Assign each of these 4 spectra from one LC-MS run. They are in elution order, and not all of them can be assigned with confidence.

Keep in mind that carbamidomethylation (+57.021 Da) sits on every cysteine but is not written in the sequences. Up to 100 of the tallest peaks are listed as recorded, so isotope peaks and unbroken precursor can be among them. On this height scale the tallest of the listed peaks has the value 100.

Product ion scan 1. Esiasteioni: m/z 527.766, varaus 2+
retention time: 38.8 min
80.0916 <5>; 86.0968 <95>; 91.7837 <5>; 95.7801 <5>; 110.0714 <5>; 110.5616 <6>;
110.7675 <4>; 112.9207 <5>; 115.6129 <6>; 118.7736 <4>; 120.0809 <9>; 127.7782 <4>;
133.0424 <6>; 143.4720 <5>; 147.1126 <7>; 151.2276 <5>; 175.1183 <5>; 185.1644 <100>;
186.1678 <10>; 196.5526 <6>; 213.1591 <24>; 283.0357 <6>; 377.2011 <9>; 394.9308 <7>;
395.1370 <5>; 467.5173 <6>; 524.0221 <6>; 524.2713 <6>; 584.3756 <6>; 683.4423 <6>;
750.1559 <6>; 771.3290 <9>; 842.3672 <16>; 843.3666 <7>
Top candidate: VIASCFTEK [99%]
Backbone bonds with an ion: 5 of 8
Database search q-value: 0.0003
Source protein: Dehydrogenase/reductase 9 (DHRS9, A0A671UUN0)
Observed mass: 1053.517 Da
Annotation: 147.1126 is y1, 377.2011 is y3, 524.2713 is y4, 771.3290 is y6, 842.3672 is y7, 213.1591 is b2, 185.1644 is a2, 395.1370 is internal SCF, 86.0968 is imm(L/I), 120.0809 is imm(F), 133.0424 is imm(C(cam)), 186.1678 is a2 13C, 843.3666 is y7 13C

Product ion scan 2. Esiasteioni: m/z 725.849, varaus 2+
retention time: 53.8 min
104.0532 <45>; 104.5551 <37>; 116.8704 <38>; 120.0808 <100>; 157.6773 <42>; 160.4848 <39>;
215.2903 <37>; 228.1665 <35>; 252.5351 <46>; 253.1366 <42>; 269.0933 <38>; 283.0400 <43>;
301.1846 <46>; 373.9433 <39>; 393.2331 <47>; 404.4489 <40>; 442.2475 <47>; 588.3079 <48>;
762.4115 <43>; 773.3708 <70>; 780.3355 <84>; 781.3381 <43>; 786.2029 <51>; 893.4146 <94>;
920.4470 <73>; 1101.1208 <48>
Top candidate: ISEDLLSENSESK [60%] or something unlisted [40%]
Observed mass: 1449.683 Da
Annotation: 780.3355 is y7, 893.4146 is y8, 781.3381 is y7 13C

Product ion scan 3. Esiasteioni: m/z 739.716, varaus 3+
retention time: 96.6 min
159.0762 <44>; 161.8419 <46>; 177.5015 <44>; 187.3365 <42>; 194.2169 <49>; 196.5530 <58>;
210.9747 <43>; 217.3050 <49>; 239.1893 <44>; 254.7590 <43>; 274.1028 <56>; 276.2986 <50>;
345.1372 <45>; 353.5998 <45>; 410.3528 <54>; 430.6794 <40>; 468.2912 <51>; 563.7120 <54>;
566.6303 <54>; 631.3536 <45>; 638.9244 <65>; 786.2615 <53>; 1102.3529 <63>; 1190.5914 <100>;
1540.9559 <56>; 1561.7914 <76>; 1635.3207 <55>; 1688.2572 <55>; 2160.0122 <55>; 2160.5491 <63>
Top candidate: SADAVVIGGGSLGCQTIYHLAK [90%]
Backbone bonds with an ion: 7 of 21
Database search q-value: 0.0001
Source protein: Sarcosine dehydrogenase, mitochondrial (SARDH, A0A671WXX2)
Observed mass: 2216.126 Da
Annotation: 468.2912 is y4, 631.3536 is y5, 1190.5914 is y10, 1561.7914 is y15, 159.0762 is b2, 274.1028 is b3, 345.1372 is b4

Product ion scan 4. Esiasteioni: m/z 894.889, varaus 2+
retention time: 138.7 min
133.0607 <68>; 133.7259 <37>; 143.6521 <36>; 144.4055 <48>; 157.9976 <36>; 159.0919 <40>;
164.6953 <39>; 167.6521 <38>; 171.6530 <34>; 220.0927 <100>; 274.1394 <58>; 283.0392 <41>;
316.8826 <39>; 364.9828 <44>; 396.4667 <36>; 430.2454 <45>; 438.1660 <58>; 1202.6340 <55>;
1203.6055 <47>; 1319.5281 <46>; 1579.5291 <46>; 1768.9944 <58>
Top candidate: VCQYNNWISSVMSSN [60%] or something unlisted [40%]
Observed mass: 1787.763 Da
Annotation: 133.0607 is y1, 220.0927 is y2, 438.1660 is y4, 274.1394 is internal SSV, 159.0919 is imm(W)

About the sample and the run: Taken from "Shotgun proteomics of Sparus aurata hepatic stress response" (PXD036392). organism=Sparus aurata. Sample details: material: liver; trial: net handling; time: 45 days. Peptides were generated by digestion with trypsin. Instrument for these spectra: Q Exactive.